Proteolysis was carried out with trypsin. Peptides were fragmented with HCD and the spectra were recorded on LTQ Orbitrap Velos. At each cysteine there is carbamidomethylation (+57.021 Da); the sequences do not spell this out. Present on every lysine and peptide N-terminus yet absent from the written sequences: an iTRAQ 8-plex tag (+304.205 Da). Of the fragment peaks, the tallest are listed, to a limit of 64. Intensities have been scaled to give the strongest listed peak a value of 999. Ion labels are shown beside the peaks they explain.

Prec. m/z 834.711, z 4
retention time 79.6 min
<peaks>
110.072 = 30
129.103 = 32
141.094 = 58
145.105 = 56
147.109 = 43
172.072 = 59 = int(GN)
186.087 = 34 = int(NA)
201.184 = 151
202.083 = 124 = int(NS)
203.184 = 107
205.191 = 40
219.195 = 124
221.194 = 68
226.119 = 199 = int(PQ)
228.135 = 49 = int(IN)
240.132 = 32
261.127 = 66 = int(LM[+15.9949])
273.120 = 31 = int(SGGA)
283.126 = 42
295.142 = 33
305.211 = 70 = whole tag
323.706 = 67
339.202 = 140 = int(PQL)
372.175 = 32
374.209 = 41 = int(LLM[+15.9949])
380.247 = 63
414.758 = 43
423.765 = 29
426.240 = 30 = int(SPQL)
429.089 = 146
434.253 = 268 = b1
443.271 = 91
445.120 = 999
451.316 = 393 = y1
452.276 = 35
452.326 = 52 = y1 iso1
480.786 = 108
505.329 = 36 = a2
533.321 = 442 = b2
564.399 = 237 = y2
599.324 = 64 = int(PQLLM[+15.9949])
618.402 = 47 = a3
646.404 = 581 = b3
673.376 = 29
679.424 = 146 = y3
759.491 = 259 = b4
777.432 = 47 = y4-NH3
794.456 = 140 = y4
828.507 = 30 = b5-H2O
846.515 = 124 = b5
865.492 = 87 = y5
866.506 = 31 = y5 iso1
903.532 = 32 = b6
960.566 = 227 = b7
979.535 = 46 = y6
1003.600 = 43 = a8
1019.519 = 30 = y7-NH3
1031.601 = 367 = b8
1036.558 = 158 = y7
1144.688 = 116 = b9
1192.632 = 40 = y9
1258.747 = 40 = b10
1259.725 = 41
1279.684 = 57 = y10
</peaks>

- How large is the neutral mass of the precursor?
  Neutral mass = 4 × (m/z − 1.00728) = 3334.815 Da.

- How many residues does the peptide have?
  A total of 27 residues.

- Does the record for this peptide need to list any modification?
  Yes. Modification list: oxidation on M16.

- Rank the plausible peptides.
  EVILSGGAINSPQLLM[+15.9949]LSGVGNADDLK
Confidence: 0.99

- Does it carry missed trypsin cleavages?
  No missed cleavages.

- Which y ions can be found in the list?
  y1, y2, y3, y4, y5, y6, y7, y9 and y10.

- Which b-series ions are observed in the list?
  b1, b2, b3, b4, b5, b6, b7, b8, b9 and b10.

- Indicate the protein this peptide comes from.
  Choline dehydrogenase, mitochondrial (Chdh, Q6UPE0, Rattus norvegicus), residues 296 to 322; it is shared, with other genes numbering 1.